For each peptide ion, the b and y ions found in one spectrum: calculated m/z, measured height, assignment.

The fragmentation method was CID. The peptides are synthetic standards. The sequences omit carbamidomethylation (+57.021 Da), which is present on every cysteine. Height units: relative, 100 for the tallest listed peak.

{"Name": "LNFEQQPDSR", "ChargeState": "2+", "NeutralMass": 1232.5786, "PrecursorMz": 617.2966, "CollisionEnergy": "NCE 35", "Mz": [175.119, 228.134, 262.151, 301.648, 375.203, 377.178, 430.199, 474.231, 503.733, 504.245, 560.755, 602.289, 632.304, 730.348, 760.362, 857.415, 859.390, 972.442, 1006.459, 1059.474, 1120.502], "relInt": [1, 12, 24, 1, 10, 3, 1, 100, 44, 44, 11, 33, 12, 37, 47, 2, 28, 13, 44, 3, 2], "assignment": ["y1", "b2", "y2", "y5 2+", "b3", "y3", "y7 2+", "y4", "y8 2+", "b4", "y9 2+", "y5", "b5", "y6", "b6", "b7", "y7", "b8", "y8", "b9", "y9"]}

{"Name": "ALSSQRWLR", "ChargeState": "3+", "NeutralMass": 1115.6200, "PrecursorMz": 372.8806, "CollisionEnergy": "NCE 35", "Mz": [175.119, 185.128, 237.645, 272.160, 288.203, 315.695, 322.180, 359.193, 379.725, 415.219, 423.241, 466.757, 471.761, 474.282, 487.251, 523.299, 643.352, 758.442], "relInt": [1, 9, 1, 1, 1, 1, 1, 1, 1, 1, 2, 100, 1, 1, 1, 3, 1, 1], "assignment": ["y1", "b2", "y3 2+", "b3", "y2", "y4 2+", "b6 2+", "b4", "y5 2+", "b7 2+", "y6 2+", "y7 2+", "b8 2+", "y3", "b5", "y8 2+", "b6", "y5"]}

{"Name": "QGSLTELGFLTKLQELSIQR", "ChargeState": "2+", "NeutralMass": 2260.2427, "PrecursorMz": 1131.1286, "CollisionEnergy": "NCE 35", "Mz": [386.203, 416.262, 487.251, 503.294, 608.356, 616.294, 616.378, 638.351, 664.898, 729.378, 738.433, 745.420, 766.943, 786.399, 823.443, 823.485, 873.479, 888.007, 923.501, 933.468, 938.531, 980.044, 986.563, 995.073, 1038.589, 1044.073, 1046.552, 1067.099, 1114.658, 1147.599, 1215.706, 1275.694, 1328.790, 1388.778, 1475.858, 1516.837, 1532.880, 1645.880, 1645.964, 1758.964, 1775.006, 1845.996, 1876.054, 1959.080, 1989.138], "relInt": [1, 5, 2, 22, 1, 33, 33, 2, 2, 8, 1, 25, 10, 4, 27, 27, 45, 9, 4, 4, 19, 3, 72, 9, 25, 5, 8, 8, 100, 2, 62, 8, 48, 10, 18, 16, 64, 33, 33, 6, 7, 2, 4, 3, 1], "assignment": ["b4", "y3", "b5", "y4", "y10 2+", "b6", "y5", "b12 2+", "y11 2+", "b7", "y12 2+", "y6", "y13 2+", "b8", "b15 2+", "y14 2+", "y7", "y15 2+", "b17 2+", "b9", "y16 2+", "b18 2+", "y8", "y17 2+", "y18 2+", "b19 2+", "b10", "y19 2+", "y9", "b11", "y10", "b12", "y11", "b13", "y12", "b14", "y13", "b15", "y14", "b16", "y15", "b17", "y16", "b18", "y17"]}

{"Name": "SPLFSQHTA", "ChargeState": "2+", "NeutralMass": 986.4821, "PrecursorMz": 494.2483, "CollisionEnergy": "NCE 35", "Mz": [185.092, 191.103, 272.130, 298.176, 328.162, 345.664, 399.201, 402.206, 445.245, 449.725, 450.732, 456.220, 532.277, 543.252, 660.335, 690.321, 797.394, 803.405, 898.442, 900.457], "relInt": [16, 8, 1, 44, 12, 1, 11, 35, 43, 92, 51, 10, 7, 100, 5, 94, 15, 36, 1, 1], "assignment": ["b2", "y2", "y5 2+", "b3", "y3", "y6 2+", "b7 2+", "y7 2+", "b4", "b8 2+", "y8 2+", "y4", "b5", "y5", "b6", "y6", "b7", "y7", "b8", "y8"]}

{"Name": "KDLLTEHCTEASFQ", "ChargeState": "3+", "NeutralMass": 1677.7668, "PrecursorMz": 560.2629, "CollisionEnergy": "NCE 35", "Mz": [179.110, 244.129, 286.176, 294.145, 357.213, 381.177, 419.227, 452.214, 470.297, 499.242, 554.722, 571.345, 581.257, 605.246, 614.287, 649.806, 682.304, 693.322, 700.388, 718.330, 766.856, 775.843, 837.446, 842.335, 979.394, 997.477, 1098.525, 1209.484, 1227.567, 1298.604], "relInt": [1, 2, 1, 5, 1, 1, 1, 1, 1, 1, 2, 1, 1, 1, 2, 10, 1, 27, 1, 1, 100, 6, 1, 1, 1, 1, 1, 1, 1, 1], "assignment": ["b3 2+", "b2", "b5 2+", "y2", "b3", "y3", "b7 2+", "y4", "b4", "b8 2+", "y9 2+", "b5", "y5", "y10 2+", "b10 2+", "b11 2+", "y6", "b12 2+", "b6", "y12 2+", "b13 2+", "y13 2+", "b7", "y7", "y8", "b8", "b9", "y10", "b10", "b11"]}

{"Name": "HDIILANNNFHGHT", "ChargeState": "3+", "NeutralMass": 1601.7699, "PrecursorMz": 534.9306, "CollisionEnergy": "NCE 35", "Mz": [226.106, 240.134, 253.093, 257.124, 299.640, 314.146, 332.195, 356.662, 366.177, 389.216, 413.683, 446.238, 451.205, 470.705, 479.261, 503.259, 506.223, 562.765, 576.793, 592.345, 598.273, 619.307, 645.323, 663.382, 673.834, 675.849, 712.316, 733.363, 742.363, 777.425, 826.359, 891.468, 940.402, 1005.511, 1011.439, 1124.523, 1152.580, 1237.607, 1289.639, 1346.660], "relInt": [8, 2, 56, 8, 7, 25, 11, 8, 25, 10, 20, 17, 39, 24, 66, 29, 16, 40, 16, 71, 39, 49, 45, 48, 17, 49, 31, 100, 74, 25, 21, 10, 19, 11, 14, 4, 8, 1, 1, 1], "assignment": ["y4 2+", "b4 2+", "b2", "y2", "y5 2+", "y3", "b6 2+", "y6 2+", "b3", "b7 2+", "y7 2+", "b8 2+", "y4", "y8 2+", "b4", "b9 2+", "y9 2+", "y10 2+", "b10 2+", "b5", "y5", "y11 2+", "b11 2+", "b6", "b12 2+", "y12 2+", "y6", "y13 2+", "b13 2+", "b7", "y7", "b8", "y8", "b9", "y9", "y10", "b10", "y11", "b11", "b12"]}

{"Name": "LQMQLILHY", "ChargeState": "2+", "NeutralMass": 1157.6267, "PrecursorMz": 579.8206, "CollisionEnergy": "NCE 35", "Mz": [182.081, 242.150, 273.158, 319.140, 373.190, 432.224, 459.249, 489.284, 501.249, 523.279, 545.308, 614.333, 658.392, 727.417, 786.451, 840.501, 917.491, 977.560, 1045.550], "relInt": [6, 41, 1, 14, 8, 24, 3, 53, 9, 10, 30, 13, 16, 14, 19, 5, 100, 9, 1], "assignment": ["y1", "b2", "y4 2+", "y2", "b3", "y3", "y7 2+", "b8 2+", "b4", "y8 2+", "y4", "b5", "y5", "b6", "y6", "b7", "y7", "b8", "y8"]}